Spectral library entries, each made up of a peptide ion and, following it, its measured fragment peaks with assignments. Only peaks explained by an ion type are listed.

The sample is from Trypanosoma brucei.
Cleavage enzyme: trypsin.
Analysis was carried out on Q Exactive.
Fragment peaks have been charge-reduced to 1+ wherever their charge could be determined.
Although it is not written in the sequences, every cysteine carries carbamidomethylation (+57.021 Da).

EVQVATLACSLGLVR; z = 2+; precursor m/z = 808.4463
101.072(46.1)[imm Q] 102.056(19.8)[a(1)] 171.114(18.8)[internal-VA] 175.119(41.5)[y(1)] 197.129(15.7)[internal-TL-H2O]
200.140(17.7)[internal-VQ-CO] 201.124(34.8)[a(2)] 211.108(22.5)[b(2)-H2O] 215.139(16.1)[internal-TL] 228.134(29.3)[internal-VQ]
339.167(65.5)[b(3)-H2O] 357.178(57.4)[b(3)] 444.295(12.6)[y(4)] 804.436(68.5)[y(7)] 875.479(100.0)[y(8)]
988.570(27.7)[y(9)] 1089.610(83.4)[y(10)] 1160.649(97.4)[y(11)] 1259.709(33.7)[y(12)]
Estimated probability: 99%

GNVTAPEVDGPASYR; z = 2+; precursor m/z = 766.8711
172.072(16.9)[b(2)] 173.092(1.1)[internal-TA] 175.119(4.3)[y(1)] 199.108(1.2)[internal-PE-CO] 227.102(5.0)[internal-PE]
243.145(1.4)[a(3)] 271.140(6.7)[b(3)] 354.178(5.6)[b(4)-H2O] 372.188(3.4)[b(4)] 408.188(5.2)[y(3)-NH3]
425.211(11.3)[y(3)] 441.198(1.4)[internal-PEVD] 443.223(3.7)[b(5)] 650.327(35.8)[y(6)] 864.419(9.0)[y(8)]
993.463(4.3)[y(9)] 1073.489(1.1)[y(10)-NH3] 1090.518(100.0)[y(10)] 1161.559(6.0)[y(11)] 1262.601(7.1)[y(12)]
Estimated probability: 99%

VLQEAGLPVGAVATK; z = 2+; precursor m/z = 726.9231
101.072(26.0)[imm Q] 102.056(9.2)[imm E] 129.103(25.0)[y(1)-H2O] 130.086(7.9)[y(1)-NH3] 147.113(15.6)[y(1)]
185.165(26.0)[a(2)] 197.129(8.9)[internal-PV] 213.160(14.5)[b(2)] 242.151(13.3)[internal-LQ] 258.108(19.6)[internal-QE]
319.198(9.6)[y(3)] 325.187(12.3)[internal-PVGA] 329.145(9.9)[internal-QEA] 341.219(17.4)[b(3)] 418.268(7.6)[y(4)]
424.258(9.0)[internal-PVGAV] 470.259(9.3)[b(4)] 495.295(9.7)[internal-PVGAVA] 546.326(15.0)[y(6)] 611.847(13.5)[y(13)-H2O²⁺]
742.446(100.0)[y(8)] 912.555(36.7)[y(10)] 983.591(29.7)[y(11)] 1112.635(16.8)[y(12)]
Estimated probability: 99%